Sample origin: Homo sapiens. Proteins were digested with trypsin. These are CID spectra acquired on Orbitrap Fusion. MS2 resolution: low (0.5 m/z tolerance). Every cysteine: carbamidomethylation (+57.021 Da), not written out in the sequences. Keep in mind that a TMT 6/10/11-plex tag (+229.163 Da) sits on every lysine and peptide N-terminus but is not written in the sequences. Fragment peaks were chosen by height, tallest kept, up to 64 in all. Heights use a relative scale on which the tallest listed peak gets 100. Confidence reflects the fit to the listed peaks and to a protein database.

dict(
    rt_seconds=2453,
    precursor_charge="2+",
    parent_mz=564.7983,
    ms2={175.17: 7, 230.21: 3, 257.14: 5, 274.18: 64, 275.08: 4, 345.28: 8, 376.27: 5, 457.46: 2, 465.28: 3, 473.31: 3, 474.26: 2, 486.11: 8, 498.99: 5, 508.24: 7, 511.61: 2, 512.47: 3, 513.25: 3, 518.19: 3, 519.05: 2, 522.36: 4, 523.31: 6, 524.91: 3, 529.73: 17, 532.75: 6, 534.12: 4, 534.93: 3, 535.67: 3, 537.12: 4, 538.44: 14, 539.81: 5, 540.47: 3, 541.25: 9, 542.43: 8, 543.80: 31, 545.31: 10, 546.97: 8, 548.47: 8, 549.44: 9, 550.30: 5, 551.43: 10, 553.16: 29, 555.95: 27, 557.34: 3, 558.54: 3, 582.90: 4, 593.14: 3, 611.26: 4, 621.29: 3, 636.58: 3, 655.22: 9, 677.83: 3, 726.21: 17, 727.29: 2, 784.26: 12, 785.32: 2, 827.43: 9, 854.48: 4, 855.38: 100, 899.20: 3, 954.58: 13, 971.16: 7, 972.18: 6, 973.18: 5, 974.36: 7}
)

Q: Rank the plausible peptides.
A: DYFAEVR (confidence 0.99)

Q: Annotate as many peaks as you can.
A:
175.17	y1
274.18	y2
621.29	y5
784.26	y6
345.28	b1
508.24	b2
655.22	b3
726.21	b4
855.38	b5
954.58	b6
257.14	y2-NH3
827.43	a5
555.95	parent-H2O(2+)
727.29	b4 iso1
785.32	y6 iso1

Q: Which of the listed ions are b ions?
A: b1, b2, b3, b4, b5 and b6.

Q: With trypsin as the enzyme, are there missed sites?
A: It has none.

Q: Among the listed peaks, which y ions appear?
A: y1, y2, y5 and y6.

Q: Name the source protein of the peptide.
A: Transcription factor 7-like 1 (TCF7L1, Q9HCS4), residues 100 to 106.